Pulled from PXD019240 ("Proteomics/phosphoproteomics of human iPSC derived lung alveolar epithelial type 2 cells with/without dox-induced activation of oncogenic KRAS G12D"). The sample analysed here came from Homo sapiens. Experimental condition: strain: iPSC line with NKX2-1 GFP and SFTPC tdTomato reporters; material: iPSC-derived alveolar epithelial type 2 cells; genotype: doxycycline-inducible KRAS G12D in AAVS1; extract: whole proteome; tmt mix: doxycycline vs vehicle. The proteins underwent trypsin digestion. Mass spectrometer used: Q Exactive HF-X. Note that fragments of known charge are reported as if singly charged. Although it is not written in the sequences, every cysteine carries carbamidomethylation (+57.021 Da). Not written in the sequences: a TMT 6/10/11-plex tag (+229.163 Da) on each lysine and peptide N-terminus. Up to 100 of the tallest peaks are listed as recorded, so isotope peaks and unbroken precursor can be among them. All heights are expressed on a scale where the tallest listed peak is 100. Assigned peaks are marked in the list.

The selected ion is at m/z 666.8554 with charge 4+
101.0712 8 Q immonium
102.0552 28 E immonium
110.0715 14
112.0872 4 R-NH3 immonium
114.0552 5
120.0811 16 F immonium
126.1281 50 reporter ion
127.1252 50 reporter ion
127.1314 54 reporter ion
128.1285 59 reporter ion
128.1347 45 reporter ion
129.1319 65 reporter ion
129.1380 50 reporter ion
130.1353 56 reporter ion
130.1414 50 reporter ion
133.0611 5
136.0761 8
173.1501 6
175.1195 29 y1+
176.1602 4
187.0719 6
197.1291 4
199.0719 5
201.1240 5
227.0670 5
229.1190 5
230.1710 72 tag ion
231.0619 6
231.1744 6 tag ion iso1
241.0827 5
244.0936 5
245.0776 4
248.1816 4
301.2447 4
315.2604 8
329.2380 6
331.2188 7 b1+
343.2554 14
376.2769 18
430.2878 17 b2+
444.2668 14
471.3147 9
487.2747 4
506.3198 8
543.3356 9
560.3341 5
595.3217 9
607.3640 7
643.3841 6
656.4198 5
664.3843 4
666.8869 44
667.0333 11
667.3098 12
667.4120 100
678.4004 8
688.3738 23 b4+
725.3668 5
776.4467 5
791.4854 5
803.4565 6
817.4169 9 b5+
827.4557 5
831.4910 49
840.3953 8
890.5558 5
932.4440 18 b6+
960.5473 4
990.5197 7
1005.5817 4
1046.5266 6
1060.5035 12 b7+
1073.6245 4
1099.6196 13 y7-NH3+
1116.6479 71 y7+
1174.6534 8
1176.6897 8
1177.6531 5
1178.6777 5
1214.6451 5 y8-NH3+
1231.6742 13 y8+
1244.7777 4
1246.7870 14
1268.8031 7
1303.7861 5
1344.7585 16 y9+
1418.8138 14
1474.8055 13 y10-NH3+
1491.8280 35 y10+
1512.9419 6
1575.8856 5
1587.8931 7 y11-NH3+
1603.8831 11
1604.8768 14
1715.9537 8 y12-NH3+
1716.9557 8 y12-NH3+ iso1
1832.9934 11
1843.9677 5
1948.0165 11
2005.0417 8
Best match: TVEEEDQIFLDGQENKRR
Confidence: firm, 99%
Competing matches: none found
PTMs: only the fixed ones; Formula: C108[13C]8H188N30[15N]2O39; Calculated mass: 2663.3921 Da; Precursor mass error: +0.2 ppm; Measured neutral mass: 2663.392 Da; Residues the ladder does not order: G12-R17